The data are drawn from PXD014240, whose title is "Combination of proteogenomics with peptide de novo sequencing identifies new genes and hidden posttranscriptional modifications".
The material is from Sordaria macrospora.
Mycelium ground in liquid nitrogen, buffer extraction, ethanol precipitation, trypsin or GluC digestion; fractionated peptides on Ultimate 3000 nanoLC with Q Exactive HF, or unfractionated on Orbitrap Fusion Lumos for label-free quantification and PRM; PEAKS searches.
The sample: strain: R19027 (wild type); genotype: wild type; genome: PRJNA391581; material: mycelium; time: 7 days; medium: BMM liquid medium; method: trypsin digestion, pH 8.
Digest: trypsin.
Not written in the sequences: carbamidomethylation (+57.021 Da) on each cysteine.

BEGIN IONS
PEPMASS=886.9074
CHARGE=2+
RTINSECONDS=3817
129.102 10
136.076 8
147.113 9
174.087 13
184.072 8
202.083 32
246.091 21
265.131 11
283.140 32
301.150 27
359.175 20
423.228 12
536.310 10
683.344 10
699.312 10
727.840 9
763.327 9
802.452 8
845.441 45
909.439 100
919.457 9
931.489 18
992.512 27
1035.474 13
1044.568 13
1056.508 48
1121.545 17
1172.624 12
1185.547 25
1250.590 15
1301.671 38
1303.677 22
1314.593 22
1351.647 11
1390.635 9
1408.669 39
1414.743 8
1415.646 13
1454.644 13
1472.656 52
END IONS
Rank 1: NSVGTEEFPEM(ox)LFEK
Reliability: firm, 99%
Competing matches: none close
Protein match: Ubiquitin-activating enzyme E1-like (SMACR_07257, A0A8S8ZMW9)
Organism: Sordaria macrospora
Measured neutral mass: 1771.800 Da
Order not shown by the fragments: N1-S2, P9-E10, F13-E14
Matched peaks: 147.113 y1, 423.228 y3, 536.310 y4, 683.344 y5, 909.439 y7, 1056.508 y8, 1185.547 y9, 1314.593 y10, 1415.646 y11, 1472.656 y12, 202.083 b2, 301.150 b3, 129.102 y1-H2O, 845.441 y7-CH4SO, 992.512 y8-CH4SO, 1121.545 y9-CH4SO, 1250.590 y10-CH4SO, 1351.647 y11-CH4SO, 699.312 y11-H2O^2+, 1408.669 y12-CH4SO, 1454.644 y12-H2O, 184.072 b2-H2O, 283.140 b3-H2O, 174.087 a2